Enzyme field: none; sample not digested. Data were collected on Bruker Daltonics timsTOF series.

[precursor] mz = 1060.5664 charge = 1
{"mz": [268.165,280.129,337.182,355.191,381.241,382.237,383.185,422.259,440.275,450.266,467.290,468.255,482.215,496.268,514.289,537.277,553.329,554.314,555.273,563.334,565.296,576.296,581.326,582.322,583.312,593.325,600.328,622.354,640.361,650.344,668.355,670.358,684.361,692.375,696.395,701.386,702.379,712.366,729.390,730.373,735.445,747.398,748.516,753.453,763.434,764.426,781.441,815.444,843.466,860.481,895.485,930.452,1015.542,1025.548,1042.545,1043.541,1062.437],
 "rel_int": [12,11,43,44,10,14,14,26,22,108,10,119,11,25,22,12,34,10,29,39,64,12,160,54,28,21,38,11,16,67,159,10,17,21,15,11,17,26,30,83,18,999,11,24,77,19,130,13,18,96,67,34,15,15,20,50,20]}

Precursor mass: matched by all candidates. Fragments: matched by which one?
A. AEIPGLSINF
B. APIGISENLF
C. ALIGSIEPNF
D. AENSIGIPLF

A (AEIPGLSINF).

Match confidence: 99%
Identified fragments: internal IPG (268.165), y2 (280.129), internal PGLS (355.191), internal IPGL (381.241), a6 (553.329), y5-NH3 (576.296), b6 (581.326), internal PGLSIN (582.322), y5 (593.325), a7 (640.361), y6 (650.344), b7 (668.355), y7-H2O (729.390), y7-NH3 (730.373), y7 (747.398), a8 (753.453), b8-H2O (763.434), b8-H2O 13C (764.426), b8 (781.441), y8-NH3 (843.466), y8 (860.481), b9 (895.485), p-H2O (1042.545), p-NH3 (1043.541)